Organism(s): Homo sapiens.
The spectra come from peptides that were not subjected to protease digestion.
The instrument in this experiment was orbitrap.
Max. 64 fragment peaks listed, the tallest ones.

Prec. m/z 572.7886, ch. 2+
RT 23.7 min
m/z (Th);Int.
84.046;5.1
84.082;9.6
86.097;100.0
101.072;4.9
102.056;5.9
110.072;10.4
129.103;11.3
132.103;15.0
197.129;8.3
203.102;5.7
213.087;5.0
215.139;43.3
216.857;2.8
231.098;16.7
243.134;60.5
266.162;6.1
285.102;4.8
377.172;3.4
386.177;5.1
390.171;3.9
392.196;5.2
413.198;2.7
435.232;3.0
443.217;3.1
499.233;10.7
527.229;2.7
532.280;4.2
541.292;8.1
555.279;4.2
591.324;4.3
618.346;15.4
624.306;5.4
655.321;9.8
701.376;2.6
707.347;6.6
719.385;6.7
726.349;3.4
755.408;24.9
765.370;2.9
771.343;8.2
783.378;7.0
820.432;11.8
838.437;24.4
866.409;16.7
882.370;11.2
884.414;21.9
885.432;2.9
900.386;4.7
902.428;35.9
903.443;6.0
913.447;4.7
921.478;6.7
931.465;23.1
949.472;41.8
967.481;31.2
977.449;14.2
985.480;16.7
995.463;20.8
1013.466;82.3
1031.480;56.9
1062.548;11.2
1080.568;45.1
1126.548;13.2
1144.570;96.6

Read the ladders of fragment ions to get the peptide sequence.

Taking the precursor at m/z 572.7886 with its charge of 2+, we get a neutral mass of 1143.563 Da.

y series, C-terminal end first, starting from the mass of water plus a proton (19.018):
y1 132.103: +113.085 = L/I
y? 618.346: +486.243 = unidentified residues
y? 755.408: +137.062 = H
y? 902.428: +147.020 = M(+15.99)
y? 1031.480: +129.052 = E
What remains between the final y ion and the whole peptide (MH+)? 113.09 = L/I

b series, read from the N-terminus, beginning at a proton (1.007):
b2 243.134: +242.127 = a gap that may be E + L/I, or K + N (this step gives no order)
b3 390.171: +147.037 = M(+15.99)
b4 527.229: +137.058 = H
b5 655.321: +128.092 = K
b6 783.378: +128.057 = Q
b7 884.414: +101.036 = T
b8 1013.466: +129.052 = E
Gap from the last b ion to MH+ - H2O: 113.09 = L/I

The match is the peptide IEM(ox)HKQTEI. Its calculated mass is 1143.559 Da. The steps do not tell L from I, so the letters chosen there are not shown by the ladders.

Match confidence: near certain
Fragment assignments: 132.103 y1; 618.346 y5; 755.408 y6; 902.428 y7; 1031.480 y8; 243.134 b2; 390.171 b3; 527.229 b4; 655.321 b5; 783.378 b6; 392.196 b6++; 884.414 b7; 1013.466 b8; 838.437 y7-CH4SO; 443.217 y7-NH3++; 967.481 y8-CH4SO; 591.324 b5-CH4SO; 719.385 b6-CH4SO; 765.370 b6-H2O; 820.432 b7-CH4SO; 866.409 b7-H2O; 949.472 b8-CH4SO; 995.463 b8-H2O; 215.139 a2; 499.233 a4; 985.480 a8; 1144.570 precursor; 203.102 TE-CO internal; 213.087 TE-H2O internal; 231.098 TE internal; 266.162 HK internal; 285.102 M(ox)H internal; 413.198 M(ox)HK internal; 84.046 imm E-H2O; 84.082 imm K-NH3; 86.097 imm L/I; 101.072 imm Q; 102.056 imm E; 110.072 imm H